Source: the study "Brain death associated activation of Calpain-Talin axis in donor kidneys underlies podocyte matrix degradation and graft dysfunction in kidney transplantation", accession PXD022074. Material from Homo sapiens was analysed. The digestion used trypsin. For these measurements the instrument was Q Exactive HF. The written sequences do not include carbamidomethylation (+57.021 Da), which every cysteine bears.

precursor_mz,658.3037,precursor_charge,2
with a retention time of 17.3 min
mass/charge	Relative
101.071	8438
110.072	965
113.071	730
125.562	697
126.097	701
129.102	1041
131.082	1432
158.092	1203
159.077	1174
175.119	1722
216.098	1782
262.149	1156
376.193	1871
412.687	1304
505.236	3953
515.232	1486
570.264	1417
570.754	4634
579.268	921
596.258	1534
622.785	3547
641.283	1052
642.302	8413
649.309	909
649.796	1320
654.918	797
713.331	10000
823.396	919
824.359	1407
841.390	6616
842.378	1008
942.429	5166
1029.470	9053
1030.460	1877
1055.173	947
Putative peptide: ASQSTQAHENSR (99%)
Modified residues: none | Precursor mass error: +1.2 ppm | Share of listed intensity explained: 74% | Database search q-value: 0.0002 | Taxon: Homo sapiens | Observed mass: 1314.593 Da | Residues the ladder does not order: A7-H8
Fragment ions:
713.331,y6
1029.470,y9
101.071,imm. Q
841.390,y7
942.429,y8
570.754,y10-NH3(2+)
505.236,y4
622.785,y11(2+)
376.193,y3
216.098,int SQ
175.119,y1
131.082,a2
570.264,y10-H2O(2+)
824.359,y7-NH3
412.687,y7-NH3(2+)
158.092,y1-NH3
159.077,b2
262.149,y2
110.072,imm. H
579.268,y10(2+)